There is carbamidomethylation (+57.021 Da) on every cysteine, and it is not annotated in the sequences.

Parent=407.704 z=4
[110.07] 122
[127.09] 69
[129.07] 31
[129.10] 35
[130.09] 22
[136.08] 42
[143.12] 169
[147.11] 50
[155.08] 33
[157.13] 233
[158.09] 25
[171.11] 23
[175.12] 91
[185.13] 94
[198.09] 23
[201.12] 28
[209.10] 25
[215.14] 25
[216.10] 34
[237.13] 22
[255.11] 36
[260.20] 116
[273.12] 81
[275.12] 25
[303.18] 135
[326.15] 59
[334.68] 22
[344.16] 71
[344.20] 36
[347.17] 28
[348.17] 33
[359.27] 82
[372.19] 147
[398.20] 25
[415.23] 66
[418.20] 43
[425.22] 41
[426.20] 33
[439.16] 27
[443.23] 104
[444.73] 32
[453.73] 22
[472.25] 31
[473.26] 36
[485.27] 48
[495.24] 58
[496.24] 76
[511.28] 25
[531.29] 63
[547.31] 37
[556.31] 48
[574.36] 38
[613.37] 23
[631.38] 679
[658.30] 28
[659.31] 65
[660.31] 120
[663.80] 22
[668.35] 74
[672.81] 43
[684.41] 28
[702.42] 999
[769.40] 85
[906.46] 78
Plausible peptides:
1. IGIDDAHHTHLDAGR (confidence 0.99)
Mods: none
Formula: C68H106N24O23
Theoretical neutral mass: 1626.7863 Da
Bond coverage: 10 of 14
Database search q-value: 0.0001
Protein match: Probable tRNA-dihydrouridine synthase (dus, P9WNS7)
Neutral mass: 1626.787 Da
Fragment assignments: 175.12 -> y1; 303.18 -> y3; 418.20 -> y4; 531.29 -> y5; 668.35 -> y6; 334.68 -> y6^2; 769.40 -> y7; 906.46 -> y8; 453.73 -> y8^2; 372.19 -> y10^3; 672.81 -> y12^2; 171.11 -> b2; 158.09 -> y1-NH3; 444.73 -> y8-H2O^2; 663.80 -> y12-H2O^2; 496.24 -> b5-H2O; 143.12 -> a2; 439.16 -> internal DDAH; 110.07 -> H immonium
Probable second peptide in the scan: IAGSQVLK [z=2] - 147.11 -> y1; 185.13 -> b2; 260.20 -> y2; 359.27 -> y3; 556.31 -> b6; 574.36 -> y5; 631.38 -> y6; 702.42 -> y7

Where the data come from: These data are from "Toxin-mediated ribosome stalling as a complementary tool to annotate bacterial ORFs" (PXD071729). Sample source (organism): Mycobacterium tuberculosis H37Rv. The peptides come from proteins digested with trypsin. Spectra were acquired on Orbitrap Eclipse.